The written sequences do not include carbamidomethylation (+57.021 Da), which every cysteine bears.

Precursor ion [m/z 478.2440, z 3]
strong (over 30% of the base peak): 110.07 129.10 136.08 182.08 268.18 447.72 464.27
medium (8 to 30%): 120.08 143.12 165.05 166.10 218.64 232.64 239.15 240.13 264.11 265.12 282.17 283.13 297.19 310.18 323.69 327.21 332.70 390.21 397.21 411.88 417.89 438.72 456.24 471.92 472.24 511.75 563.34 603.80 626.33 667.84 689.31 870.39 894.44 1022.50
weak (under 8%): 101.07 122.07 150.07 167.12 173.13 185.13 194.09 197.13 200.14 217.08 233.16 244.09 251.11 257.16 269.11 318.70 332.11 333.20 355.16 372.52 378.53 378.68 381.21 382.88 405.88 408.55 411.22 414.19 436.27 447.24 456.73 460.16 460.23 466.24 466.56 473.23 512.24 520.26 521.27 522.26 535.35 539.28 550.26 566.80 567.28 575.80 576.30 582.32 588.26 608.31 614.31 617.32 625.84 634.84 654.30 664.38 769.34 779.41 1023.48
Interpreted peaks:
182.08 y1 +Y
283.13 y2 +T
539.28 y4 +QK
769.34 y6 +DD
870.39 y7 +T
327.21 b3 +GLR
464.27 b4 +H
232.64 b4++
563.34 b5 +V
282.17 b5++
332.70 b6++ +T
779.41 b7 +D
390.21 b7++
894.44 b8 +D
447.72 b8++
1022.50 b9 +Q
511.75 b9++
575.80 b10++ +K
626.33 b11++ +T
265.12 y2-H2O
521.27 y4-H2O
522.26 y4-NH3
323.69 b6-H2O++
381.21 b7-H2O++
438.72 b8-H2O++
566.80 b10-H2O++
567.28 b10-NH3++
617.32 b11-H2O++
143.12 a2
436.27 a4
535.35 a5
472.24 prec-H2O+++
217.08 internal-TD
244.09 internal-DQ
257.16 internal-QK
332.11 internal-TDD
473.23 internal-DQKT
101.07 immonium Q
110.07 immonium H
136.08 immonium Y
Best candidate: GLRHVTDDQKTY
Estimated confidence: almost certain
Alternative assignments: nothing close
Modifications: none
Elemental formula: C61H97N19O21
Share of listed intensity explained: 52%
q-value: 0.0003
Protein match: Adenylyl cyclase-associated protein 2 (CAP2, P40123)
Residues the ladder does not order: G1-R3

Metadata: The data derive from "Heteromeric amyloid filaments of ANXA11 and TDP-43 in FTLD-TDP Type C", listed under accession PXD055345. The sample was taken from Homo sapiens. Conditions of this sample: material: prefrontal cortex, sarkosyl-insoluble filament extract; clinical group: FTLD-TDP type C; extract: sarkosyl-insoluble, chymotrypsin digest; fraction: 2. The protease used was chymotrypsin. The instrument in this experiment was Q Exactive Plus; ions were fragmented by HCD.